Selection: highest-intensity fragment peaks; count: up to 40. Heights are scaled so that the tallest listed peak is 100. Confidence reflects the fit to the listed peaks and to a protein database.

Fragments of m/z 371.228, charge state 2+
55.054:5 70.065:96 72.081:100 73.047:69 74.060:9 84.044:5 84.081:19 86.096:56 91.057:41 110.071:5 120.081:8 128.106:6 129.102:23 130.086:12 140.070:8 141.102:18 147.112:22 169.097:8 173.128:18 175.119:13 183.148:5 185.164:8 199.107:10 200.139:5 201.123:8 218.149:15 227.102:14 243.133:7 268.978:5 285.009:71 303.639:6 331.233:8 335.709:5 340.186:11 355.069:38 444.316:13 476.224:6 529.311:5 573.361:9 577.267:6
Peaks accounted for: 70.07 = immonium P, 84.04 = immonium E-H2O, 84.08 = immonium K-NH3, 86.10 = immonium L/I, 129.10 = y1-H2O, 130.09 = y1-NH3, 141.10 = a2, 147.11 = y1, 169.10 = b2, 200.14 = y2-H2O, 201.12 = y2-NH3, 218.15 = y2, 331.23 = y3, 335.71 = y6++, 340.19 = int(PEL), 444.32 = y4, 573.36 = y5
Call: APELLAK 0.95
Modified residues: none
Molecular formula: C34H60N8O10
Calculated mass: 740.4432 Da
Share of listed intensity explained: 42%
Cleavages seen: 6 of 6
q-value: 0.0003
From protein: Cullin-2 (CUL2, Q13617)
Stretches of unproven order: none

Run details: Organisms in this study: Caenorhabditis elegans and Homo sapiens. Protein cleavage by trypsin. These are HCD spectra acquired on Q Exactive HF.